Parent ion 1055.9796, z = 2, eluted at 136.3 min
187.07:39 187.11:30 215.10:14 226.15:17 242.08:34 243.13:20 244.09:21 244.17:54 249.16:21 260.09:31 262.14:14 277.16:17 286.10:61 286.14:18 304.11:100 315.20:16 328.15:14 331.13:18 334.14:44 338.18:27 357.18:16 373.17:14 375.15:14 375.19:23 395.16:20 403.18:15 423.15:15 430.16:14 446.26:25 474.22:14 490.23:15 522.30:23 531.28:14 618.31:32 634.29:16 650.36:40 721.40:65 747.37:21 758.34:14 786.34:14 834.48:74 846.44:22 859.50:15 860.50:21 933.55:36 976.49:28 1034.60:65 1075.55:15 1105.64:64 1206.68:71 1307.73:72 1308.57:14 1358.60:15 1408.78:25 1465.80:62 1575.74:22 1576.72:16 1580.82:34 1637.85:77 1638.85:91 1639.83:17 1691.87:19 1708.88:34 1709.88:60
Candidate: EGFIEIDGEEM(ox)NLGDALDK
Posterior probability: 90%
Competing matches: n/a
Mods: oxidation on M11
Formula: C89H139N21O36S
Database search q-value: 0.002
From protein: Isoleucine--tRNA ligase (ileS, Q8KFL5)
Position in protein: 499-517
Species: Chlorobaculum tepidum
Residues the ladder does not order: E1-G2, I4-L13, G14-D15, A16-L17, D18-K19
Assigned peaks: 262.14 y2 | 446.26 y4 | 618.31 y6 | 187.07 b2 | 334.14 b3 | 1358.60 y13-CH4SO
Probably co-isolated: TSDVAGDGTTTATVLAQAIYR (2+, m/z 1056.03): 304.11 b3 | 338.18 y2 | 403.18 b4 | 522.30 y4 | 650.36 y5 | 721.40 y6 | 834.48 y7 | 933.55 y8 | 1034.60 y9 | 1105.64 y10 | 1206.68 y11 | 1307.73 y12 | 1408.78 y13 | 1465.80 y14 | 1580.82 y15 | 1637.85 y16 | 1708.88 y17

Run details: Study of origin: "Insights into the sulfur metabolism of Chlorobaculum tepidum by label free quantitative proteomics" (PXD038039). The sample material stems from Chlorobaculum tepidum TLS. Experimental condition: material: whole cell lysate; time: 20 hours post incubation. The enzyme used for digestion was trypsin. Fragmentation method: HCD.